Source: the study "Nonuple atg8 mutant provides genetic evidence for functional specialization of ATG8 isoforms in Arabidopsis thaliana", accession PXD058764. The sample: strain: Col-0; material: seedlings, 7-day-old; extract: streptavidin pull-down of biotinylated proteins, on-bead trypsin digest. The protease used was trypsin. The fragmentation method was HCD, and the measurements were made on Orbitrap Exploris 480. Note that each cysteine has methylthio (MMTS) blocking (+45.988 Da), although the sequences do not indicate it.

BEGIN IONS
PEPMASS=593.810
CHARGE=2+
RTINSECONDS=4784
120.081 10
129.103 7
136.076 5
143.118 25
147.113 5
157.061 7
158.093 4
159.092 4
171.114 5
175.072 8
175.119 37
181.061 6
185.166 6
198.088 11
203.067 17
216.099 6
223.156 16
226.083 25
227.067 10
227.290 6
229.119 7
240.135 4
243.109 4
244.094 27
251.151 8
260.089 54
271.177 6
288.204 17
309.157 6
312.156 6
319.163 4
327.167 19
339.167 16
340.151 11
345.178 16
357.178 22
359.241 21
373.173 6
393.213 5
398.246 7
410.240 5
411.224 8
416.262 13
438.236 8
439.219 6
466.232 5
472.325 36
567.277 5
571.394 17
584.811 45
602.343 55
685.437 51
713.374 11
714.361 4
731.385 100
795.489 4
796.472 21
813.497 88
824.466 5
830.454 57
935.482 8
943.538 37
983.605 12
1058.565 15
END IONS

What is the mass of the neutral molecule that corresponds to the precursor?
Evaluating 2 × (m/z − 1.00728) gives 1185.605 Da.

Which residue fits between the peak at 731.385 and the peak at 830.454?
The difference is 99.069, which corresponds to valine (V), residue mass 99.068.

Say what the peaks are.
y1 = 175.119, y2 = 288.204, y3 = 416.262, y4 = 602.343, y5 = 731.385, y6 = 830.454, y7 = 943.538, y8 = 1058.565, b2 = 244.094, b3 = 357.178, y1-NH3 = 158.093, y2-NH3 = 271.177, y5-H2O = 713.374, y5-NH3 = 714.361, b2-H2O = 226.083, b2-NH3 = 227.067, b3-H2O = 339.167, b3-NH3 = 340.151, b4-H2O = 438.236, b4-NH3 = 439.219, b5-H2O = 567.277, a2 = 216.099, p-H2O^2+ = 584.811, internal DL = 229.119, Imm-W = 159.092

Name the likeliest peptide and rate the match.
QDLVEWQIR
Match confidence: fairly confident, 90%

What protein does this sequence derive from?
Methylcrotonoyl-CoA carboxylase subunit alpha, mitochondrial (MCCA, Q42523), residues 343 to 351 (not unique: other genes encoding it, 2).

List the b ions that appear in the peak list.
b2 and b3.